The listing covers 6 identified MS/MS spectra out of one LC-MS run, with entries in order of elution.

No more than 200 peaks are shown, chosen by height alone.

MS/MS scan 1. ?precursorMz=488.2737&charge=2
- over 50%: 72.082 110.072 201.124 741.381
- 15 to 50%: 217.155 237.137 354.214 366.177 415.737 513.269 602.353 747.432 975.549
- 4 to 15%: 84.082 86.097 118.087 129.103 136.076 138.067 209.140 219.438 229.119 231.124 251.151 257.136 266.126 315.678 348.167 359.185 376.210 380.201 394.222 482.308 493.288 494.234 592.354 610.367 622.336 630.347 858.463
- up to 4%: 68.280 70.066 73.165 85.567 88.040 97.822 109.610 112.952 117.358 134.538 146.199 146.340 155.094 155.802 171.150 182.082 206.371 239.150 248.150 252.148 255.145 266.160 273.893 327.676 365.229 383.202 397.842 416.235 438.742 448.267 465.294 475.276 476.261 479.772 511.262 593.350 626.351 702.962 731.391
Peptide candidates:
1. DLHQKHVV (99%)
PTMs: none
Share of listed intensity explained: 72%
Source protein: Trichoplein keratin filament-binding protein (TCHP, Q9BT92)
Protein positions: 156-163
Precursor neutral mass: 974.533 Da
Peak identities:
72.082: immonium V
84.082: immonium K-NH3
86.097: immonium L/I
88.040: a1
110.072: immonium H
118.087: y1
201.124: a2
209.140: internal HV-CO
217.155: y2
229.119: b2
237.137: internal HV
251.151: internal LH
266.126: internal HQ
266.160: internal KH
348.167: b3-H2O
354.214: y3
365.229: internal KHV
366.177: b3
380.201: b6 2+
394.222: internal HQK
482.308: y4
493.288: internal QKHV
494.234: b4
593.350: y5-NH3
610.367: y5
622.336: b5
741.381: b6-H2O
747.432: y6
858.463: b7

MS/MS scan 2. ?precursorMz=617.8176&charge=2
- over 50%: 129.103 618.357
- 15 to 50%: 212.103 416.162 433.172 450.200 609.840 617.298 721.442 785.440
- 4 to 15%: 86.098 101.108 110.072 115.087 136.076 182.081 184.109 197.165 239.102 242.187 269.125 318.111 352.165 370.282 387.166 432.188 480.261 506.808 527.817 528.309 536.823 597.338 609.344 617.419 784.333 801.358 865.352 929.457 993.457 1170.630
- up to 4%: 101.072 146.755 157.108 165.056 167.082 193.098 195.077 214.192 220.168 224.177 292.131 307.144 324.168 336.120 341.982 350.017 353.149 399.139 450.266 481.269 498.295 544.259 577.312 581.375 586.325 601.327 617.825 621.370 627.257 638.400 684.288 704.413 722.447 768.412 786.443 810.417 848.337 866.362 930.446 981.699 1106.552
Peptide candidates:
1. KIKPNGM[+15.9949]PNGY (99%)
PTMs: oxidation on M7
Share of listed intensity explained: 38%
Source protein: Phosphatidylcholine:ceramide cholinephosphotransferase 1 (SGMS1, Q86VZ5)
Protein positions: 101-111
Precursor neutral mass: 1233.621 Da
Peak identities:
86.098: immonium L/I
101.108: a1
136.076: immonium Y
182.081: y1
214.192: a2
224.177: b2-H2O
239.102: y2
242.187: b2
269.125: internal PNG
336.120: y3-NH3
353.149: y3
370.282: b3
416.162: internal PNGM[+15.9949]
432.188: y4-H2O
433.172: y4-NH3
450.200: y4
581.375: b5
621.370: b6-NH3
627.257: internal PNGM[+15.9949]PN
638.400: b6
721.442: b7-CH4SO
722.447: b7-CH4SO iso1
768.412: b7-NH3
785.440: b7
786.443: b7 iso1
801.358: y8-CH4SO
848.337: y8-NH3
865.352: y8
866.362: y8 iso1
993.457: y9
1106.552: y10

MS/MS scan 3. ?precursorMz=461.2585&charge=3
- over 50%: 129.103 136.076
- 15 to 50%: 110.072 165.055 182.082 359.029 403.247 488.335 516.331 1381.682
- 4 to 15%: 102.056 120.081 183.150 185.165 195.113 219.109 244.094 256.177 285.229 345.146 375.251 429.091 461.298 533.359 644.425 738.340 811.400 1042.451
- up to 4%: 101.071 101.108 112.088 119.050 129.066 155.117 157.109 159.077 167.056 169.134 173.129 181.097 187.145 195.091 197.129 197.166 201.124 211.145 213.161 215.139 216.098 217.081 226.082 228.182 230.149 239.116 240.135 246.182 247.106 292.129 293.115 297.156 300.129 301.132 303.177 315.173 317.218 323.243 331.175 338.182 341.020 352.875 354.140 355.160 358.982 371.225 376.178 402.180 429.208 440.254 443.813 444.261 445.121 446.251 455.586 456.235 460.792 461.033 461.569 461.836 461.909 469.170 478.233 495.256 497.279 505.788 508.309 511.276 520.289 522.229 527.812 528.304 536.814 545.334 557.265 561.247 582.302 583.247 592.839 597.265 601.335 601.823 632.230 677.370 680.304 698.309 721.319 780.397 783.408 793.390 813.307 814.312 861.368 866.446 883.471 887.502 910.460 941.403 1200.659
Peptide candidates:
1. RVFLKNEKGQY (99%)
PTMs: none
Share of listed intensity explained: 40%
Source protein: Inorganic pyrophosphatase (PPA1, Q15181)
Protein positions: 18-28
Precursor neutral mass: 1380.754 Da
Peak identities:
101.071: immonium Q
101.108: immonium K
102.056: immonium E
112.088: immonium R-NH3
120.081: b2-NH3 2+
136.076: immonium Y
182.082: y1
228.182: a2
256.177: b2
292.129: y2-H2O
293.115: y2-NH3
371.225: b6-NH3 2+
375.251: a3
403.247: b3
429.208: internal NEKG
444.261: b7 2+
455.586: precursor-NH3 3+
478.233: y4-NH3
488.335: a4
495.256: y4
508.309: b8 2+
516.331: b4
527.812: b9-H2O 2+
528.304: b9-NH3 2+
536.814: b9 2+
644.425: b5
721.319: y6-NH3
738.340: y6
866.446: y7
887.502: b7

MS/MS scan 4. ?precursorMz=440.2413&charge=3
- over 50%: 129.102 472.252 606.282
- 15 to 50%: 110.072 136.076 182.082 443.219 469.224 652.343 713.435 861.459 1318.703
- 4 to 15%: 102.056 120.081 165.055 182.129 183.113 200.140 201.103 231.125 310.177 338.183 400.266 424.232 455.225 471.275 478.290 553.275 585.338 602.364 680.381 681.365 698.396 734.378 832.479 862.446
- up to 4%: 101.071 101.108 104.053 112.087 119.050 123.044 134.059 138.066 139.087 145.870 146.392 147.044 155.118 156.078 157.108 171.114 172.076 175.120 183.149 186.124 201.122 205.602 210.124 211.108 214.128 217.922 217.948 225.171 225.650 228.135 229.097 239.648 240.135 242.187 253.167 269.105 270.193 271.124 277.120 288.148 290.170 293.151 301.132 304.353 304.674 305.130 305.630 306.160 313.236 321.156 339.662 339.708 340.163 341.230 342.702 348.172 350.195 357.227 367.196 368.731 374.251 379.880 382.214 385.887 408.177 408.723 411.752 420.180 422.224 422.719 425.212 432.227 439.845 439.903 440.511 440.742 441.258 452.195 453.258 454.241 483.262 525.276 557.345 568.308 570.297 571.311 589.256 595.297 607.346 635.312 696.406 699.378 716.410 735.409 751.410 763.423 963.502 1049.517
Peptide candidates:
1. RLSDLKHMRY (99%)
PTMs: none
Share of listed intensity explained: 53%
Source protein: HAUS augmin-like complex subunit 6 (HAUS6, Q7Z4H7)
Protein positions: 347-356
Precursor neutral mass: 1317.702 Da
Peak identities:
101.108: immonium K
104.053: immonium M
110.072: immonium H
112.087: immonium R-NH3
136.076: immonium Y
182.082: y1
183.113: internal LS-H2O
201.122: internal LS
242.187: internal LK
253.167: b2-NH3
269.105: internal HM
270.193: b2
288.148: internal MR
321.156: y2-NH3
338.183: y2
357.227: b3
424.232: y6 2+
425.212: internal HMR
452.195: y3-NH3
454.241: b4-H2O
455.225: b4-NH3
469.224: y3
472.252: b4
557.345: a5
568.308: b5-NH3
585.338: b5
589.256: y4-NH3
606.282: y4
696.406: b6-NH3
713.435: b6
734.378: y5
832.479: b7-H2O
1049.517: y8
1318.703: precursor

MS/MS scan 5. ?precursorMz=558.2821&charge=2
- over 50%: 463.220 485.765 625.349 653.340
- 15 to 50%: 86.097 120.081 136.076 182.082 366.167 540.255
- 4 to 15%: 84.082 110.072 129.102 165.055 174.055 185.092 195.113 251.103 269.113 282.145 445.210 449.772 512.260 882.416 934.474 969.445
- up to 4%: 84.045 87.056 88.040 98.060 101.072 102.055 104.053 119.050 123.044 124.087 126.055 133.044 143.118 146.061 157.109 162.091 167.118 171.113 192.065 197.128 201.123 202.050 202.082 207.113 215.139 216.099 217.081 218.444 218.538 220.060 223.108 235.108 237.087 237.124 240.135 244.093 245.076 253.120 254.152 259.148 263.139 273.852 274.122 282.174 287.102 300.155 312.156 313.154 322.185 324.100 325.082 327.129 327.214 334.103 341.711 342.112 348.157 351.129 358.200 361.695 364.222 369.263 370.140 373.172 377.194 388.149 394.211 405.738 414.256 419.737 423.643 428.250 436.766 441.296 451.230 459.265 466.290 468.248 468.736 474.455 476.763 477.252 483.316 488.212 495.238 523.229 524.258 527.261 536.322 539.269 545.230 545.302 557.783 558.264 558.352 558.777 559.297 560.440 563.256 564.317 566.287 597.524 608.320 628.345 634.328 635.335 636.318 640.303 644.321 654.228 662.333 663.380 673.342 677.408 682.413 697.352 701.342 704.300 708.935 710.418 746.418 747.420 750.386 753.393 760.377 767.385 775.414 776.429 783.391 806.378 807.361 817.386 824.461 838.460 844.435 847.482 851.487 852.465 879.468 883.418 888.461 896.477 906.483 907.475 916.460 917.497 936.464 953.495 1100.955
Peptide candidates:
1. RYGYIPPSY (99%)
PTMs: none
Share of listed intensity explained: 59%
Source protein: Telomerase protein component 1 (TEP1, Q99973)
Protein positions: 976-984
Precursor neutral mass: 1114.550 Da
Peak identities:
86.097: immonium L/I
136.076: immonium Y
167.118: internal PP-CO
182.082: y1
185.092: internal PS
195.113: internal PP
251.103: y2-H2O
269.113: y2
282.145: internal PPS
348.157: y3-H2O
366.167: y3
377.194: b3
445.210: y4-H2O
463.220: y4
512.260: a4
523.229: b4-NH3
540.255: b4
625.349: a5
636.318: b5-NH3
653.340: b5
750.386: b6
906.483: a8
916.460: b8-H2O
934.474: b8

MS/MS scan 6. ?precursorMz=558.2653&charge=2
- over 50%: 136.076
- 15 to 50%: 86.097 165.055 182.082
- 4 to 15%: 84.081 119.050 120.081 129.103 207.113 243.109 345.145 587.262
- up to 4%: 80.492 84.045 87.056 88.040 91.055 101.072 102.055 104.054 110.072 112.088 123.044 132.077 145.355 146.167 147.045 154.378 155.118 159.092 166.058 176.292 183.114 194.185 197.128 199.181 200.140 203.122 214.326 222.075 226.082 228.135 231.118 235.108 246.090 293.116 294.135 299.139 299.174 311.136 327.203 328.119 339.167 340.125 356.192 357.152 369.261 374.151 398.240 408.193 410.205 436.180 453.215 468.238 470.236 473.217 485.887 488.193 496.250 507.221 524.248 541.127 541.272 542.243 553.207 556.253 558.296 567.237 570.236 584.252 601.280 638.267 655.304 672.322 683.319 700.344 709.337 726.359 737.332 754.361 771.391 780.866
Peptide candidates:
1. VMNQNLAYY (99%)
PTMs: none
Share of listed intensity explained: 70%
Source protein: Prolyl 3-hydroxylase 1 (P3H1, Q32P28)
Protein positions: 336-344
Precursor neutral mass: 1114.516 Da
Peak identities:
84.045: immonium Q-NH3
86.097: immonium L/I
87.056: immonium N
101.072: immonium Q
104.054: immonium M
136.076: immonium Y
182.082: y1
200.140: internal NL-CO
203.122: a2
207.113: internal AY-CO
228.135: internal NL
231.118: b2
235.108: internal AY
243.109: internal NQ
246.090: internal MN
299.174: internal NLA
345.145: y2
356.192: internal QNL
357.152: internal NQN
374.151: internal MNQ
470.236: internal NQNL
473.217: b4
488.193: internal MNQN
570.236: b5-NH3
587.262: b5
683.319: b6-NH3
700.344: b6
754.361: b7-NH3
771.391: b7

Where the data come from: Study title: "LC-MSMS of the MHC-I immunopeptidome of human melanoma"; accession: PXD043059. The sample was obtained from Homo sapiens. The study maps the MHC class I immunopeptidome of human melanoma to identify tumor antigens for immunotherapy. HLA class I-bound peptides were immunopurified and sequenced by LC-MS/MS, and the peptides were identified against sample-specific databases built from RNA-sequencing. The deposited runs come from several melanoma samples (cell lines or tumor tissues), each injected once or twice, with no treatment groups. Tissue or cell lysis in CHAPS buffer, MHC I immunoprecipitation with W6/32 antibody beads, acid elution, C18 stage-tip peptide isolation; nanoLC-MS/MS on Orbitrap (Q Exactive HF / HF-X), positive mode, data-dependent acquisition. Sample details: extract: MHC class I immunoprecipitated peptides. No protease was used to prepare these peptides.